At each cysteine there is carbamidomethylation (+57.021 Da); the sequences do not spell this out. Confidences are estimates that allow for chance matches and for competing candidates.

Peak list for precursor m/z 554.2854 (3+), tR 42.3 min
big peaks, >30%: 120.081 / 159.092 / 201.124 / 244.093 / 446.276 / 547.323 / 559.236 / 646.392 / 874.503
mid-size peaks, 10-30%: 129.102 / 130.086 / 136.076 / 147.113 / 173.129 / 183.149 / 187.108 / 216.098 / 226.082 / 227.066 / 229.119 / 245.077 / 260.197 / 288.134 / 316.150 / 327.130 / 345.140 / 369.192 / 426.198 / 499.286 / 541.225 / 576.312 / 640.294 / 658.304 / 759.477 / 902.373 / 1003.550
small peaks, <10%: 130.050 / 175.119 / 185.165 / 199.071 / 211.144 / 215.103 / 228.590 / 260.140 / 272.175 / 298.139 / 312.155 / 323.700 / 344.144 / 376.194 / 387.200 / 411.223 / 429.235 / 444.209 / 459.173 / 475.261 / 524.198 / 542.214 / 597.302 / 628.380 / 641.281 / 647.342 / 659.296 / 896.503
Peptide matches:
1. NETVDVEDIVTWLK	99%
Formula: C74H117N17O26
Bond coverage: 12 of 13
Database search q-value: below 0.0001
Neutral mass: 1659.834 Da
Order not fixed by the main ion series: N1-E2
Assignments:
y1: 147.113
y2: 260.197
y3: 446.276
y4: 547.323
y5: 646.392
y5^2+: 323.700
y6: 759.477
y7: 874.503
y8: 1003.550
b2: 244.093
b3: 345.140
b4: 444.209
b5: 559.236
b6: 658.304
b8: 902.373
y1-18: 129.102
y1-17: 130.086
y5-18: 628.380
b2-18: 226.082
b2-17: 227.066
b3-18: 327.130
b4-18: 426.198
b5-18: 541.225
b5-17: 542.214
b6-18: 640.294
b6-17: 641.281
a2: 216.098
int. TV-28: 173.129
int. VD-28: 187.108
int. TV: 201.124
int. VD: 215.103
int. VE: 229.119
int. ED: 245.077
int. TW-28: 260.140
int. TW: 288.134
int. TVD-18: 298.139
int. TVD: 316.150
int. DVE: 344.144
int. VTW-18: 369.192
int. VTW: 387.200
int. DIVT: 429.235
int. DVED: 459.173
W immonium: 159.092

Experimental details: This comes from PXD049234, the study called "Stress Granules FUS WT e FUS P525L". The sample comes from Homo sapiens. Conditions of this sample: material: stress granule immunoprecipitate; genotype: FUS P525L; treatment: anti-GFP pull-down (GFP-G3BP1); stress: sodium arsenite 0.5 mM. Proteins were proteolysed with trypsin. Fragmentation: HCD; instrument: Orbitrap Exploris 480.